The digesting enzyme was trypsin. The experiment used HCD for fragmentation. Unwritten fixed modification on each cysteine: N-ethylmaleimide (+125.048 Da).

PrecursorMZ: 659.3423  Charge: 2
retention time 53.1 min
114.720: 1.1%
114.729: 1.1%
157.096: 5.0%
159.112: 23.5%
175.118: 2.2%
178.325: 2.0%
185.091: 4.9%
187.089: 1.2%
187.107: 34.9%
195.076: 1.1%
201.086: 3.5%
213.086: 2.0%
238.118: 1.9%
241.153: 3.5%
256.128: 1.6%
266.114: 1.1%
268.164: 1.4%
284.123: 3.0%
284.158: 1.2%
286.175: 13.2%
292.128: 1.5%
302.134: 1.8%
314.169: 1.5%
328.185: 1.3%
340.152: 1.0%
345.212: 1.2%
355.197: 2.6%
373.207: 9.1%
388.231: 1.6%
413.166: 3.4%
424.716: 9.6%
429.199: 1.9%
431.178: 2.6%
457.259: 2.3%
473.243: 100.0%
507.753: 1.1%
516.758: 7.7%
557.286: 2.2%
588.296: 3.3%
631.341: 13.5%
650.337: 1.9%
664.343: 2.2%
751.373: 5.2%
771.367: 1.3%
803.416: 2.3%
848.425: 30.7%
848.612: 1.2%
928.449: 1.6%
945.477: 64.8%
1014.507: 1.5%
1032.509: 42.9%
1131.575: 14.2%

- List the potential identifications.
  SVVSPPSFENVR, confident, 99%

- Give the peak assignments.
  y8^2: 473.243
y8: 945.477
y9: 1032.509
b2: 187.107
y7: 848.425
a2: 159.112
y10: 1131.575
b3: 286.175
y7^2: 424.716
b4: 373.207
y9^2: 516.758
y6: 751.373
SP-CO internal: 157.096
SP internal: 185.091
b4-H2O: 355.197
y1: 175.118
y10-H2O^2: 557.286
y5: 664.343
prec-H2O^2: 650.337
y3: 388.231
y8-NH3: 928.449
y9-H2O: 1014.507
b3-H2O: 268.164
a4: 345.212
VSP internal: 284.158
y9-H2O^2: 507.753